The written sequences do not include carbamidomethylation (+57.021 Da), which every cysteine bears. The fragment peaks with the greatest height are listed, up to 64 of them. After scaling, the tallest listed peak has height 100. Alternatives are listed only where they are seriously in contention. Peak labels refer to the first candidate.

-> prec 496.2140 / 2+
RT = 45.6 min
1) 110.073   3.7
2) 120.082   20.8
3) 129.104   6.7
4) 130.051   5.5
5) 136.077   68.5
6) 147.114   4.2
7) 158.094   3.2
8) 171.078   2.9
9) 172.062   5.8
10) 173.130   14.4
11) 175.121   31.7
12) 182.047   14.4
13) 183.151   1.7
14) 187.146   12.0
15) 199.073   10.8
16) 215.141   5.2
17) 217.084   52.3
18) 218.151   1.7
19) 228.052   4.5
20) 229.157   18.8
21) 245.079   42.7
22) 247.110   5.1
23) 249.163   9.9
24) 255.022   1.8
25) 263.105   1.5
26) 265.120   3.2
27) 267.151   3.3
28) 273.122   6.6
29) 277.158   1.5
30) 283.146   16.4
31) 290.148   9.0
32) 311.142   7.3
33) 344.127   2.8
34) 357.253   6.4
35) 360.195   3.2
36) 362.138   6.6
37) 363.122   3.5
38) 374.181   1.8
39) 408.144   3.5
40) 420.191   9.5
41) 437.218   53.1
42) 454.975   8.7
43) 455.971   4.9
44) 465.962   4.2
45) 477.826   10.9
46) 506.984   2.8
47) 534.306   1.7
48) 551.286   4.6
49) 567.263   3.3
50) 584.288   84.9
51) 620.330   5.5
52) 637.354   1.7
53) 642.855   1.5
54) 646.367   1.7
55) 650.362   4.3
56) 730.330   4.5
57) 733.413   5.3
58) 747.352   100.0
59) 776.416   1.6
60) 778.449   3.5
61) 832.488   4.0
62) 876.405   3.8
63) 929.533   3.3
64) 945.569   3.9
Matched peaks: 120.082 [immonium F]; 136.077 [immonium Y]; 158.094 [y1-17]; 175.121 [y1]; 217.084 [a2]; 228.052 [b2-17]; 245.079 [b2]; 263.105 [int(FD)]; 273.122 [y2-17]; 283.146 [int(YF-28)]; 290.148 [y2]; 311.142 [int(YF)]; 374.181 [y5^2+]; 408.144 [b3]; 420.191 [y3-17]; 437.218 [y3]; 567.263 [y4-17]; 584.288 [y4]; 730.330 [y5-17]; 747.352 [y5]; 876.405 [y6]
Peptide call: N(+0.98)EYFFDR
Conf.: firm, 99%
Modified residues: deamidation on N1
Elemental formula: C46H58N10O15
Monoisotopic mass: 990.4083 Da
Share of listed intensity explained: 70%
Precursor neutral mass: 990.413 Da

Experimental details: Sample from Homo sapiens. The proteins underwent trypsin digestion. These are HCD spectra.